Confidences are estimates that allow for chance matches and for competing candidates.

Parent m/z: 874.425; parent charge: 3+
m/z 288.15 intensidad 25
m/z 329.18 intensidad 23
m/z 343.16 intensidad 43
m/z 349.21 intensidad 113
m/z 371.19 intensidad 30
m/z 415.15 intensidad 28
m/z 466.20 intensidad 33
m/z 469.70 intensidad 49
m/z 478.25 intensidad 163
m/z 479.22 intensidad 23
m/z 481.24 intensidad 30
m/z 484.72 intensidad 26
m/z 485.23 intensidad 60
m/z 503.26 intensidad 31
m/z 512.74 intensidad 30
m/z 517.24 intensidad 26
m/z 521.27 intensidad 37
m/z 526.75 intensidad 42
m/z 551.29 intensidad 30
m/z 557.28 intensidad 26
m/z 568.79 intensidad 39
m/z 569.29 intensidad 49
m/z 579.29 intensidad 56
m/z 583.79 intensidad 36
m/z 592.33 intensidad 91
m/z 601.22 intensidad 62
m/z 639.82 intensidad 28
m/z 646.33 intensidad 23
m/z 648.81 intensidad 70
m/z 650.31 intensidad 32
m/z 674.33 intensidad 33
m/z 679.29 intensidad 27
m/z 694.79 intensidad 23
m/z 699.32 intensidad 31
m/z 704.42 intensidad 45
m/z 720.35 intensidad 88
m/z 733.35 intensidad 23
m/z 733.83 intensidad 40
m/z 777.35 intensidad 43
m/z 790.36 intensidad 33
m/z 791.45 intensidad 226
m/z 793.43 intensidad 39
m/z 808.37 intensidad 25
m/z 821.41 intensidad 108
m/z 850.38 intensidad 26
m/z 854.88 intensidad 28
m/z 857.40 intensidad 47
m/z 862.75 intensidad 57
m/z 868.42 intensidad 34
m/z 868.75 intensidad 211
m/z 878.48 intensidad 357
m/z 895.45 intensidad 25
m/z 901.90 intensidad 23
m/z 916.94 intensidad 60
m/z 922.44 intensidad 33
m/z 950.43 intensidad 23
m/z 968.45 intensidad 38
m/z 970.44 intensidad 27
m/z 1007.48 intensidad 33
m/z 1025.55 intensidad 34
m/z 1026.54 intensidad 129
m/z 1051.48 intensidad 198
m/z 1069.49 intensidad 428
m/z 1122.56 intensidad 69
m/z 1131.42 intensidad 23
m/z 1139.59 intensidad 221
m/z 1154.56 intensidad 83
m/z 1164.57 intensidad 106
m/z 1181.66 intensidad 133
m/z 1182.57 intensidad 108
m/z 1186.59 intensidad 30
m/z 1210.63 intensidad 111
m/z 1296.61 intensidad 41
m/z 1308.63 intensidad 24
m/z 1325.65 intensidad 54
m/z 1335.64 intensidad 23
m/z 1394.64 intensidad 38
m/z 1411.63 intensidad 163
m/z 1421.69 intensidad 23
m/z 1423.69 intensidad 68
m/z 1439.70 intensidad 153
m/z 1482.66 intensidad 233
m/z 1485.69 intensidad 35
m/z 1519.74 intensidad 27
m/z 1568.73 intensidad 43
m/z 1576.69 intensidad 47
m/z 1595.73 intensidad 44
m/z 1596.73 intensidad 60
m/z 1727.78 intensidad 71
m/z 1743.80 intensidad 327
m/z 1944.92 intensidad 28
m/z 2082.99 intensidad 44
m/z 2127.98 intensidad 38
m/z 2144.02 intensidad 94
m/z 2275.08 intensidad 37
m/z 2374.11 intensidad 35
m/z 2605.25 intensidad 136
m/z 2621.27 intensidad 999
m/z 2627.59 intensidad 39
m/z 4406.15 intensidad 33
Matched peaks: y(3) at 349.21; y(4) at 478.25; y(6) at 704.42; y(7) at 791.45; y(8) at 878.48; y(9) at 1025.55; y(10) at 1139.59; y(11) at 1210.63; y(12) at 1325.65; y(13) at 1439.70; y(13)(2+) at 720.35; b(3) at 371.19; b(5) at 579.29; b(7) at 821.41; b(8) at 968.45; b(8)(2+) at 484.72; b(9) at 1069.49; b(10) at 1182.57; b(11) at 1296.61; b(11)(2+) at 648.81; b(12) at 1411.63; b(14) at 1596.73; b(15) at 1743.80; b(19) at 2144.02; b(21) at 2374.11; y(10)-17 at 1122.56; y(12)-17 at 1308.63; y(13)-18 at 1421.69; b(8)-18 at 950.43; b(9)-18 at 1051.48; b(9)-17(2+) at 526.75; b(10)-18 at 1164.57; b(11)-18(2+) at 639.82; b(12)-17 at 1394.64; b(13)-17(2+) at 733.35; b(14)-17(2+) at 790.36; b(18)-17(2+) at 1007.48; a(5) at 551.29; a(14) at 1568.73; precursor-18(3+) at 868.42; precursor-17(3+) at 868.75; precursor at 2621.27; int SSL at 288.15; int TIN at 329.18; int IND at 343.16; int NDAN at 415.15; int EQAH at 466.20
Plausible peptides:
- LEQAHIEM(+15.99)TINDANFSSLLETTK [very high]
Calculated monoisotopic mass: 2620.2690 Da | Bonds covered: 16 of 22 | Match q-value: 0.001 | Measured neutral mass: 2620.253 Da | Order not shown by the fragments: L1-Q3, A4-H5, I6-E7, T22-K23

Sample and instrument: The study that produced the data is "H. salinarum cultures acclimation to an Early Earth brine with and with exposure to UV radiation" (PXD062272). Sample origin: Halobacterium salinarum NRC-1. Conditions of this sample: strain: NRC-1; material: cell envelope extract; extract: cell envelope proteins, tryptic digest. Protein digestion was performed with trypsin. The peptides were measured on maXis.